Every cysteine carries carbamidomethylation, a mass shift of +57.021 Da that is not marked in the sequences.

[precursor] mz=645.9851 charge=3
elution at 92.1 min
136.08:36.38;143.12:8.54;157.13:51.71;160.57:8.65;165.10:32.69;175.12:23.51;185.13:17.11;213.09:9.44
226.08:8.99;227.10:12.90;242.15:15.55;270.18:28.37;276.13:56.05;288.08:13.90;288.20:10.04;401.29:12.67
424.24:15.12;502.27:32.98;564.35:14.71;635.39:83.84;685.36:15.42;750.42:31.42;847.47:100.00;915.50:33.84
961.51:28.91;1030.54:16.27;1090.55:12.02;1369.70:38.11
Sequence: FQVDGDLAENPDAYIIR
Confidence in the match: confident
Mods: none
Chemical formula: C86H130N22O29
Theoretical neutral mass: 1934.9374 Da
Explained intensity: 67%
Backbone bonds with an ion: 10 of 16
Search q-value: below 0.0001
Protein's organism: Streptococcus mutans
Neutral mass: 1934.933 Da
Order not shown by the fragments: F1-Q2, V3-A8
Labelled peaks:
y1: 175.12
y2: 288.20
y3: 401.29
y4: 564.35
y5: 635.39
y6: 750.42
y7: 847.47
y7²⁺: 424.24
y8: 961.51
y9: 1090.55
b2: 276.13
int(LA-CO): 157.13
int(LA): 185.13
int(PD): 213.09
int(DGD): 288.08
Y immonium: 136.08

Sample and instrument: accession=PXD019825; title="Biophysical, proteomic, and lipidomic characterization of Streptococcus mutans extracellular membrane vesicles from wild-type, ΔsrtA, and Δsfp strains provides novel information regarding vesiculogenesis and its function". The biological source of the sample is Streptococcus mutans serotype C. Sample conditions: material: cytoplasmic membrane; medium: Terleckyj defined medium; genotype: sfp deletion. Proteolysis was carried out with trypsin. Instrument for these spectra: Q Exactive HF.